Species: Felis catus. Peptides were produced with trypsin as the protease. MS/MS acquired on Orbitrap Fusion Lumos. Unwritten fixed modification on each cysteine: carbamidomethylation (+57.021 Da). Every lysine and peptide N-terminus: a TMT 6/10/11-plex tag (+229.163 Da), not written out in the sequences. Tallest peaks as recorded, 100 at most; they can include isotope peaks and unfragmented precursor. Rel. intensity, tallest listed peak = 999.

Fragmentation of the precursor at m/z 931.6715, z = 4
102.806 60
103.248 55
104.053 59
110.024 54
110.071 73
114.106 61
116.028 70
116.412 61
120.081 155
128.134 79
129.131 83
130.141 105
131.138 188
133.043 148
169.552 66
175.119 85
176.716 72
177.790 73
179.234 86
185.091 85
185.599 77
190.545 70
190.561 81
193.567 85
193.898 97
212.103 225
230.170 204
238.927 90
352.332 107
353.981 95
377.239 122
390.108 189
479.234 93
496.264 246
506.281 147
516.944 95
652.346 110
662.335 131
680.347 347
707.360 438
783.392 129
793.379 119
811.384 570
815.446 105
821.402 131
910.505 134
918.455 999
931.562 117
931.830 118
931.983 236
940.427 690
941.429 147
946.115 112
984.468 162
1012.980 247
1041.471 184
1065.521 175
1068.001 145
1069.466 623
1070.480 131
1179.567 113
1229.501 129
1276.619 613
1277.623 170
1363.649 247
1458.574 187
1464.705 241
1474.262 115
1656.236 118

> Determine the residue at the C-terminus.
R, arginine.

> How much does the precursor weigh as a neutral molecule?
3722.657 Da, i.e. (m/z − 1.00728) × 4.

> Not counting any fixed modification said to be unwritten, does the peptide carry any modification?
No, none.

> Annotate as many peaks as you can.
y(8) 918.455, b(6) 940.427, b(7) 1069.466, y(11) 1276.619, b(5) 811.384, y(6) 707.360, b(4) 680.347, y(12) 1363.649, y(19)++ 1012.980, y(4) 496.264, y(13) 1464.705, internal-PN 212.103, whole tag 230.170, internal-CGGD 390.108, tag reporter 131.138, b(11) 1458.574, a(7) 1041.471, y(9) 1065.521, y(11) isotope 1277.623, y(18)++ 984.468, imm. F 120.081, imm. C(cam) 133.043, b(2) 506.281, b(6) isotope 941.429, y(20)-H2O++ 1068.001, y(7) 821.402, b(4)-H2O 662.335, a(5) 783.392, b(8) 1229.501, b(1) 377.239, b(5)-H2O 793.379, y(10) 1179.567, tag reporter 130.141, y(4)-NH3 479.234, y(1) 175.119, internal-SP 185.091, tag reporter 129.131, tag reporter 128.134, imm. H 110.071, imm. M 104.053

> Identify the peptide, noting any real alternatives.
FESSMEECGGDLQGPTGTFTSPNFPNPNPHSR (99%)

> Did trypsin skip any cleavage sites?
No missed sites.

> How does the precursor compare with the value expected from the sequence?
Referenced to the computed m/z of 931.6715, the error is 0.0 ppm.

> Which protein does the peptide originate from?
Cubilin (CUBN, A0ABI7YTC7), residues 2442 to 2473.